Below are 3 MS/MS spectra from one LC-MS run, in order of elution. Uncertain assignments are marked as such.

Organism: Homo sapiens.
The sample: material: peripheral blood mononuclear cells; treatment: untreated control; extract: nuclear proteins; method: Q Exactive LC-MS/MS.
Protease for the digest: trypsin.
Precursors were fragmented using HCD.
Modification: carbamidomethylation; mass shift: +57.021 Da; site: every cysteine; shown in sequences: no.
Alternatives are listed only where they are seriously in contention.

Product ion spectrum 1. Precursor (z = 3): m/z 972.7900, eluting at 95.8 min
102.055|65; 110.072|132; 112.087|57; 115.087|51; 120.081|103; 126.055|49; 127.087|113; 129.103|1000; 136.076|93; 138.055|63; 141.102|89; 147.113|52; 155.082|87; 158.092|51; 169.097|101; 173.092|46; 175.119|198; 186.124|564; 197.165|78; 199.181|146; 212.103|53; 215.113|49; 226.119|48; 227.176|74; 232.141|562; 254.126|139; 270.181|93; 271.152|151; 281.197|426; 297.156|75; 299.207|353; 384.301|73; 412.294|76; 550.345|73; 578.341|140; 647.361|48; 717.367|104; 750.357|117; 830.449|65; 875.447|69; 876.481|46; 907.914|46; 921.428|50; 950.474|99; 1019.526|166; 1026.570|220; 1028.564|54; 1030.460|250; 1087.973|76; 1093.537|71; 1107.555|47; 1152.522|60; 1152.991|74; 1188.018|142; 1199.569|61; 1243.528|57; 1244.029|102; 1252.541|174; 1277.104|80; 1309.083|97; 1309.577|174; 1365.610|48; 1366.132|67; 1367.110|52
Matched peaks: 175.119 -> y1 | 232.141 -> y2 | 907.914 -> y15++ | 1030.460 -> y17++ | 1087.973 -> y18++ | 1188.018 -> y20++ | 1252.541 -> y21++ | 1309.083 -> y22++ | 1365.610 -> y23++ | 186.124 -> b2 | 299.207 -> b3 | 412.294 -> b4 | 158.092 -> y1-NH3 | 215.113 -> y2-NH3 | 750.357 -> y6-NH3 | 950.474 -> y8-NH3 | 1243.528 -> y21-H2O++ | 1244.029 -> y21-NH3++ | 169.097 -> b2-NH3 | 281.197 -> b3-H2O | 141.102 -> b3-H2O++ | 199.181 -> int LI-CO | 227.176 -> int LI | 102.055 -> Imm-E | 112.087 -> Imm-R-NH3 | 136.076 -> Imm-Y | 1309.577 -> y22++ M+1
ID: GKLIEAEDNMNCQMSNITVTYRDGR isolated at M+1, probability 90%
Modified residues: only the fixed ones; Theoretical neutral mass: 2914.3372 Da; Source protein: Small nuclear ribonucleoprotein Sm D3 (SNRPD3, P62318)

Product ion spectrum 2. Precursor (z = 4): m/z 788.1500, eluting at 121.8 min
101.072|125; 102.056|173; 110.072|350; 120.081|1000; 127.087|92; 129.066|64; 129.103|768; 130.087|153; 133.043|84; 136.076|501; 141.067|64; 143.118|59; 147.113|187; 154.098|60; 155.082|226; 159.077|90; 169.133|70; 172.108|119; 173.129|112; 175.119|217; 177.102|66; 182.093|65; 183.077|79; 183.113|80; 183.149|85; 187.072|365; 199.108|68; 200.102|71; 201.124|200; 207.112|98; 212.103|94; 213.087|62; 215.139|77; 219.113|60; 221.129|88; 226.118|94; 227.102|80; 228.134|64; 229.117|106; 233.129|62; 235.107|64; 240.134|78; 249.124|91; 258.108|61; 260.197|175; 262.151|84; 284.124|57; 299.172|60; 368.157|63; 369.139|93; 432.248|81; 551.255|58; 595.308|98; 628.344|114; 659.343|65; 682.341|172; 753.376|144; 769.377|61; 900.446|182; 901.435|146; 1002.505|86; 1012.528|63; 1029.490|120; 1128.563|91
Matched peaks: 147.113 -> y1 | 260.197 -> y2 | 432.248 -> y4 | 595.308 -> y5 | 682.341 -> y6 | 753.376 -> y7 | 900.446 -> y8 | 1029.490 -> y9 | 1128.563 -> y10 | 200.102 -> b2 | 129.103 -> y1-H2O | 130.087 -> y1-NH3 | 182.093 -> b2-H2O | 183.077 -> b2-NH3 | 368.157 -> b4-H2O | 369.139 -> b4-NH3 | 1002.505 -> b19-NH3++ | 101.072 -> a1 | 172.108 -> a2 | 129.066 -> int AG | 141.067 -> int AS-H2O | 159.077 -> int AS | 173.129 -> int VT-CO | 183.113 -> int VT-H2O | 187.072 -> int GE | 201.124 -> int VT | 219.113 -> int FA | 221.129 -> int TF-CO | 228.134 -> int LN | 229.117 -> int EV | 249.124 -> int TF | 258.108 -> int AGE | 102.056 -> Imm-E | 110.072 -> Imm-H | 120.081 -> Imm-F | 136.076 -> Imm-Y
ID: QAGEVTFADAHRPKLNEGVVEFASYGDLK isolated at M+1, probability 90%
Modified residues: none; Theoretical neutral mass: 3147.5625 Da; Source protein: Serine/arginine-rich splicing factor 5 (SRSF5, Q13243)

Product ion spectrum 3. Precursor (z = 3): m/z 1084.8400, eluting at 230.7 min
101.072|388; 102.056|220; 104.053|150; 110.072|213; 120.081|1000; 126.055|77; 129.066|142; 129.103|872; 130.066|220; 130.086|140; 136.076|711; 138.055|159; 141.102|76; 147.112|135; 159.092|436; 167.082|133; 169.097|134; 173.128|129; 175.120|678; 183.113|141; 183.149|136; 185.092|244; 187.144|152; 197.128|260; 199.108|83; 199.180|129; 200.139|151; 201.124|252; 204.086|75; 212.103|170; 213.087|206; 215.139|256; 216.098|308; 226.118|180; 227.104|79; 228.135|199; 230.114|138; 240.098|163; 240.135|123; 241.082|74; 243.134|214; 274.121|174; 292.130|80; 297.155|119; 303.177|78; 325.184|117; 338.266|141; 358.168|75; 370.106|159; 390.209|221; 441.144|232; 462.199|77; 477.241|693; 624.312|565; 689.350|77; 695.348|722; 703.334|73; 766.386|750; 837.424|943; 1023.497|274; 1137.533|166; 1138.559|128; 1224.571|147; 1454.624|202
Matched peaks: 175.120 -> y1 | 303.177 -> y2 | 390.209 -> y3 | 477.241 -> y4 | 624.312 -> y5 | 695.348 -> y6 | 766.386 -> y7 | 837.424 -> y8 | 1023.497 -> y9 | 1137.533 -> y10 | 1224.571 -> y11 | 1454.624 -> y13 | 215.139 -> b2 | 197.128 -> b2-H2O | 325.184 -> b3-H2O | 703.334 -> b7-H2O | 187.144 -> a2 | 173.128 -> int LS-CO | 183.113 -> int LS-H2O | 200.139 -> int NL-CO | 201.124 -> int LS | 212.103 -> int TQ-H2O | 216.098 -> int QS | 228.135 -> int NL | 230.114 -> int TQ | 292.130 -> int SGF | 101.072 -> Imm-Q | 104.053 -> Imm-M | 120.081 -> Imm-F | 159.092 -> Imm-W
ID: LTQSSGFFGNLSMVTNLDDSNWAAAFSSQR isolated at M+1, probability 75% / LTQSSGFFGNLSMVTN(+0.98)LDDSNWAAAFSSQR, probability 5% / LTQSSGFFGN(+0.98)LSMVTNLDDSNWAAAFSSQR, probability 5%
Source protein: Nuclear pore complex protein Nup107 (NUP107, P57740)